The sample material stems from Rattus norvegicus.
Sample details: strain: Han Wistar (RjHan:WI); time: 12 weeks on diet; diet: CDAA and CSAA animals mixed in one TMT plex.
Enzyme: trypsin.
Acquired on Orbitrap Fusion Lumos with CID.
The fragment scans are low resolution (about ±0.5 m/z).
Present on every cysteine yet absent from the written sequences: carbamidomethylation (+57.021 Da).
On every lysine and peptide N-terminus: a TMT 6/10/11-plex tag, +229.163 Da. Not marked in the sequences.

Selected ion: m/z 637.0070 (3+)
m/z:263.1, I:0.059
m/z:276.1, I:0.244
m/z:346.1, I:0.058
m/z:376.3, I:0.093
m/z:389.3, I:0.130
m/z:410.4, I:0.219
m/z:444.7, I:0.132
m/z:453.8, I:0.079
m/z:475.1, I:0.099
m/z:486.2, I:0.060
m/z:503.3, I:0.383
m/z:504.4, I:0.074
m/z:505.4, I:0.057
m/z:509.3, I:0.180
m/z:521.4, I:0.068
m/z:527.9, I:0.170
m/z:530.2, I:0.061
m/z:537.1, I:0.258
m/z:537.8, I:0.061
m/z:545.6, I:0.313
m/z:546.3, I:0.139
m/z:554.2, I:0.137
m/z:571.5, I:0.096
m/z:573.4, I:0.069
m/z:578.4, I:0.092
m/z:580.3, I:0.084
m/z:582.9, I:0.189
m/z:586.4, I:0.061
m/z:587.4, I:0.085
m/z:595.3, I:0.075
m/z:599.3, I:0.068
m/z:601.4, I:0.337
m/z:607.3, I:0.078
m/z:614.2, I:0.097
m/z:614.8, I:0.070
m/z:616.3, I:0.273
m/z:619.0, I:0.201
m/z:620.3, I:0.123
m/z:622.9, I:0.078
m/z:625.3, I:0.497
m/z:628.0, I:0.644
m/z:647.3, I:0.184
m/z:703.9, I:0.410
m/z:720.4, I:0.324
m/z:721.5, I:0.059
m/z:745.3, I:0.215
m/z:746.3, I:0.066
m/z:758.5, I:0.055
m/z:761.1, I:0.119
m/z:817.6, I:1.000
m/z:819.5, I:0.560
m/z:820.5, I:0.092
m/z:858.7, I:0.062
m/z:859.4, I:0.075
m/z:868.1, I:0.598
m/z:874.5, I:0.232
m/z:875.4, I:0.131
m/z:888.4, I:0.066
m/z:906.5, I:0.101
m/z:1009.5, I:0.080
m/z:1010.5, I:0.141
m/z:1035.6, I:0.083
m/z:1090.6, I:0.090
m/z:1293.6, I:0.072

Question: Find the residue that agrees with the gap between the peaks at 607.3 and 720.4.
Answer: Difference 113.1, in line with leucine or isoleucine (L/I) (residue mass 113.1).

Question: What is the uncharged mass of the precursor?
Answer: Neutral mass = 3 × (m/z − 1.00728) = 1907.999 Da.

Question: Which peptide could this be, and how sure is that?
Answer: VDYLVSEEEINLTR (confidence 99%)

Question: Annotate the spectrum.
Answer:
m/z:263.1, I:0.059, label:?
m/z:276.1, I:0.244, label:y2
m/z:346.1, I:0.058, label:?
m/z:376.3, I:0.093, label:?
m/z:389.3, I:0.130, label:y3
m/z:410.4, I:0.219, label:b5^2
m/z:444.7, I:0.132, label:?
m/z:453.8, I:0.079, label:?
m/z:475.1, I:0.099, label:?
m/z:486.2, I:0.060, label:y4-17
m/z:503.3, I:0.383, label:y4
m/z:504.4, I:0.074, label:y4 iso1
m/z:505.4, I:0.057, label:?
m/z:509.3, I:0.180, label:b7-18^2
m/z:521.4, I:0.068, label:?
m/z:527.9, I:0.170, label:?
m/z:530.2, I:0.061, label:?
m/z:537.1, I:0.258, label:?
m/z:537.8, I:0.061, label:?
m/z:545.6, I:0.313, label:y9^2
m/z:546.3, I:0.139, label:?
m/z:554.2, I:0.137, label:?
m/z:571.5, I:0.096, label:?
m/z:573.4, I:0.069, label:?
m/z:578.4, I:0.092, label:?
m/z:580.3, I:0.084, label:?
m/z:582.9, I:0.189, label:b8^2
m/z:586.4, I:0.061, label:y10-18^2
m/z:587.4, I:0.085, label:?
m/z:595.3, I:0.075, label:y10^2
m/z:599.3, I:0.068, label:y5-17
m/z:601.4, I:0.337, label:?
m/z:607.3, I:0.078, label:b3
m/z:614.2, I:0.097, label:?
m/z:614.8, I:0.070, label:?
m/z:616.3, I:0.273, label:y5
m/z:619.0, I:0.201, label:?
m/z:620.3, I:0.123, label:?
m/z:622.9, I:0.078, label:?
m/z:625.3, I:0.497, label:?
m/z:628.0, I:0.644, label:?
m/z:647.3, I:0.184, label:b9^2
m/z:703.9, I:0.410, label:b10^2
m/z:720.4, I:0.324, label:b4
m/z:721.5, I:0.059, label:b4 iso1
m/z:745.3, I:0.215, label:y6
m/z:746.3, I:0.066, label:y6 iso1
m/z:758.5, I:0.055, label:?
m/z:761.1, I:0.119, label:b11^2
m/z:817.6, I:1.000, label:b12^2
m/z:819.5, I:0.560, label:b5
m/z:820.5, I:0.092, label:b5 iso1
m/z:858.7, I:0.062, label:?
m/z:859.4, I:0.075, label:?
m/z:868.1, I:0.598, label:b13^2
m/z:874.5, I:0.232, label:y7
m/z:875.4, I:0.131, label:y7 iso1
m/z:888.4, I:0.066, label:b6-18
m/z:906.5, I:0.101, label:b6
m/z:1009.5, I:0.080, label:?
m/z:1010.5, I:0.141, label:?
m/z:1035.6, I:0.083, label:b7
m/z:1090.6, I:0.090, label:y9
m/z:1293.6, I:0.072, label:b9

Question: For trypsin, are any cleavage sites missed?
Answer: Zero missed sites.